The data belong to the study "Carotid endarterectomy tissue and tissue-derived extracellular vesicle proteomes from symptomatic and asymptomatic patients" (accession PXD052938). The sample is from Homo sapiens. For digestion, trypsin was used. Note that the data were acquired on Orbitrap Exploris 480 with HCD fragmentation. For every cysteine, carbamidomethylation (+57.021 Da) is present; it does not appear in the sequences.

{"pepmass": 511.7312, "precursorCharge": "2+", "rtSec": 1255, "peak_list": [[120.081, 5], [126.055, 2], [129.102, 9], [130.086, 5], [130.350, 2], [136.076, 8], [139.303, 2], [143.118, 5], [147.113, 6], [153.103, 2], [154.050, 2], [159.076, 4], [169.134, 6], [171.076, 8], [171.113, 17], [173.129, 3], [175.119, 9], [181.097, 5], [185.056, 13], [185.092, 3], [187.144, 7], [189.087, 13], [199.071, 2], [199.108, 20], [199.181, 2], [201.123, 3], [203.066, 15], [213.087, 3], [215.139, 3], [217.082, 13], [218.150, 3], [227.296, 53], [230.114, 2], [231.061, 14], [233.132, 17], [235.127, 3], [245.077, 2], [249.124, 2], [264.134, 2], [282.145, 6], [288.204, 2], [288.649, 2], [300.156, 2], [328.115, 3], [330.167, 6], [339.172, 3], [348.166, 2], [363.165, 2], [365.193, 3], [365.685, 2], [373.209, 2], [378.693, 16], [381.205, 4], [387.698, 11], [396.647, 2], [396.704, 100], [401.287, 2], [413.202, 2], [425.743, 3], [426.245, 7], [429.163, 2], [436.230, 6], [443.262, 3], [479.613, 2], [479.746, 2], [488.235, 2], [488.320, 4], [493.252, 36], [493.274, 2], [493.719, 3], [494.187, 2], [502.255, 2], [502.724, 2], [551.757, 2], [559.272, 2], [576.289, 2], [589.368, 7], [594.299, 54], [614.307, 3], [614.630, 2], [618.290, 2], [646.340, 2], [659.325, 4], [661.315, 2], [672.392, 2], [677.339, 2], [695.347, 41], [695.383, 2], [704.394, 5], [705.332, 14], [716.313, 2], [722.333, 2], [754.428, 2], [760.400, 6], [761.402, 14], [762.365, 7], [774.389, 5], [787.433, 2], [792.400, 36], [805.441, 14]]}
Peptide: DDPTTGAW(+3.99)R
Confidence: 90%
Alternative assignments: none found
Chemical formula: C42H63N13O17 | Monoisotopic mass: 1021.4465 Da | Matched intensity: 53% | Bond coverage: 7 of 8 | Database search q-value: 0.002 | From protein: Cadherin-13 (CDH13, P55290) | Position in protein: 389-397 | Taxon: Homo sapiens | Order not fixed by the main ion series: none
Peak annotations: y1 175.119 | y2 365.193 | y3 436.230 | y4 493.252 | y5 594.299 | y6 695.347 | y7 792.400 | y7++ 396.704 | b2 231.061 | b3 328.115 | b4 429.163 | y2-NH3 348.166 | y5-H2O 576.289 | y5-H2O++ 288.649 | y6-H2O 677.339 | y6-H2O++ 339.172 | y7-H2O 774.389 | y7-H2O++ 387.698 | a2 203.066 | parent-H2O++ 502.724 | int(TG) 159.076 | int(PT-CO) 171.113 | int(PT-H2O) 181.097 | int(DP-CO) 185.092 | int(PT) 199.108 | int(DP) 213.087 | int(TGA) 230.114 | int(PTT-H2O) 282.145 | int(PTT) 300.156 | int(PTTGAW(+3.99)) 618.290